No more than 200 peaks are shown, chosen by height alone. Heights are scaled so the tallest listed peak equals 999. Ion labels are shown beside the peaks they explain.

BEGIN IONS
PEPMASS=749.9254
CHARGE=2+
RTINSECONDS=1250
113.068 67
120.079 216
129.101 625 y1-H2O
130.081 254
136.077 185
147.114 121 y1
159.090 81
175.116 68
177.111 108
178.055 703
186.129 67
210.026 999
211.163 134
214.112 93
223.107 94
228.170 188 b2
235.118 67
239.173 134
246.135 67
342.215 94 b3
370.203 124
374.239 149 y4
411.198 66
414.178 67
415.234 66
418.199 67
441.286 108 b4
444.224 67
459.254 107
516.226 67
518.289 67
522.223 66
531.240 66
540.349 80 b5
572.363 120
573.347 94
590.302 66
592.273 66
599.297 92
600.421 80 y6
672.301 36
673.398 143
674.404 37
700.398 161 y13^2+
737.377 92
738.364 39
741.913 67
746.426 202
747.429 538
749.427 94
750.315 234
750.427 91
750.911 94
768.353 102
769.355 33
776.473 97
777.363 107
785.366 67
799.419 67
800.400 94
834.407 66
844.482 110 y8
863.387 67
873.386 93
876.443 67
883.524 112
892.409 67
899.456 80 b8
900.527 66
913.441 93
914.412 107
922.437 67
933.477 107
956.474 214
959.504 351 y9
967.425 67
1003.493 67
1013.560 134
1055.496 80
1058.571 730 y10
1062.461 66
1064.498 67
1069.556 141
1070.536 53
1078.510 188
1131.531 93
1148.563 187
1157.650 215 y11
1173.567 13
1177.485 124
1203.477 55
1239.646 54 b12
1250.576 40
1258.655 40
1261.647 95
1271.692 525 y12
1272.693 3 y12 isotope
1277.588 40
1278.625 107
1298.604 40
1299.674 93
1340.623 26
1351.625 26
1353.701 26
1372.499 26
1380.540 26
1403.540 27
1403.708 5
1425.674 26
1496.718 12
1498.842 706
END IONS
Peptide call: VKNVVDEDLLGGIK, 99%
Modified residues: none; Chemical formula: C66H115N17O22; Mass error: -2.7 ppm; Cleavages seen: 10 of 13; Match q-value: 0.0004; Protein: ATP synthase subunit delta (atpH, Q6HAX6); Residues: 140-153; Residues the ladder does not order: E7-D8

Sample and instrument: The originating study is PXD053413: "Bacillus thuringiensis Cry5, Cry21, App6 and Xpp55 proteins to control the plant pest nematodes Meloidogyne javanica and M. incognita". The origin of the sample is Bacillus thuringiensis. The peptides result from digestion with trypsin. The data come from TripleTOF 6600.